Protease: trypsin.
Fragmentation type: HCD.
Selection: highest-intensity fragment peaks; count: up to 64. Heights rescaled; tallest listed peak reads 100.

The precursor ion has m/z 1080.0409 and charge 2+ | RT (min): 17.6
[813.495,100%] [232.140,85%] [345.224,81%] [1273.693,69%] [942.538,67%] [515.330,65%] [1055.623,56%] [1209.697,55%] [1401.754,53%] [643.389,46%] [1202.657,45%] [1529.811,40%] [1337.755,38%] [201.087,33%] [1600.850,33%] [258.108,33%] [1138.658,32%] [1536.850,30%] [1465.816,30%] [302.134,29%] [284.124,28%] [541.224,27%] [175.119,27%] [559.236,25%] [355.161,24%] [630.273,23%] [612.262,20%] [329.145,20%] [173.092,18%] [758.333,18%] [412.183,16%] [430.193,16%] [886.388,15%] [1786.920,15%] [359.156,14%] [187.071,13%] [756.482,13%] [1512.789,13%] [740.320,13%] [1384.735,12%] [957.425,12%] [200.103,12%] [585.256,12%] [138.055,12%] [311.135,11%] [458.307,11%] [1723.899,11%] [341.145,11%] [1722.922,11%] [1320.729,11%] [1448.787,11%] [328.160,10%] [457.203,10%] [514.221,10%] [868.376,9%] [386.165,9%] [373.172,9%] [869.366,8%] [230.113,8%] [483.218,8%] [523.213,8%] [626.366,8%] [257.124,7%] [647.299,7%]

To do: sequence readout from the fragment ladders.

Precursor neutral mass is 2158.067 Da (m/z 1080.0409, charge state 2+).

y ladder from the C-terminus, baseline water + proton = 19.018:
y1 175.119: +156.101 = R
y2 232.140: +57.021 = G
y3 345.224: +113.084 = L/I
y4 458.307: +113.083 = L/I
y5 515.330: +57.023 = G
y6 643.389: +128.059 = Q
y8 813.495: +170.106 = a gap that may be A + V, or G + L/I (this step gives no order)
y9 942.538: +129.043 = E
y10 1055.623: +113.085 = L/I
y11 1202.657: +147.034 = M(+15.99)
y12 1273.693: +71.036 = A
y13 1401.754: +128.061 = Q
y14 1529.811: +128.057 = Q
y15 1600.850: +71.039 = A
y 1786.920: +186.070 = a gap that may be W, or A + D, or E + G (this step gives no order)
Subtracting the last y ion from MH+: 372.15 = tentatively W + W

Series: b; read from: N-terminus; start: a proton (1.007):
b2 201.087: +200.080 = a gap that may be A + E, or C + P (this step gives no order)
b3 302.134: +101.047 = T
b4 373.172: +71.038 = A
b5 430.193: +57.021 = G
b6 559.236: +129.043 = E
b7 630.273: +71.037 = A
b8 758.333: +128.060 = Q
b9 886.388: +128.055 = Q
b10 957.425: +71.037 = A

Putting the steps together: <gap 200.080>TAGEAQQAM[+15.9949]LE<gap 170.106>QGLLGR. This is not a full sequence. Each L may be isoleucine.

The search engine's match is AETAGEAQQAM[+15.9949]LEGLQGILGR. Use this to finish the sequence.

AE weighs 200.080, for the gap of 200.080.
GL weighs 170.106, for the gap of 170.106.
Total: 2158.069 Da calculated, 2158.067 Da from the precursor.

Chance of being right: 99%
Annotated peaks: 175.119: y1+, 232.140: y2+, 345.224: y3+, 458.307: y4+, 515.330: y5+, 643.389: y6+, 813.495: y8+, 942.538: y9+, 1055.623: y10+, 1202.657: y11+, 1273.693: y12+, 1401.754: y13+, 1529.811: y14+, 1600.850: y15+, 1786.920: y17+, 201.087: b2+, 302.134: b3+, 373.172: b4+, 430.193: b5+, 559.236: b6+, 630.273: b7+, 758.333: b8+, 886.388: b9+, 957.425: b10+, 626.366: y6-NH3+, 1138.658: y11-CH4SO+, 1209.697: y12-CH4SO+, 1337.755: y13-CH4SO+, 1384.735: y13-NH3+, 1465.816: y14-CH4SO+, 1512.789: y14-NH3+, 1536.850: y15-CH4SO+, 1722.922: y17-CH4SO+, 284.124: b3-H2O+, 355.161: b4-H2O+, 412.183: b5-H2O+, 541.224: b6-H2O+, 612.262: b7-H2O+, 740.320: b8-H2O+, 868.376: b9-H2O+, 869.366: b9-NH3+, 173.092: a2+, 187.071: GE internal, 200.103: AQ internal, 230.113: TAG internal, 257.124: QQ internal, 258.108: AGE internal, 311.135: EAQ-H2O internal, 328.160: AQQ internal, 329.145: EAQ internal, 359.156: ETAG internal, 386.165: GEAQ internal, 457.203: EAQQ internal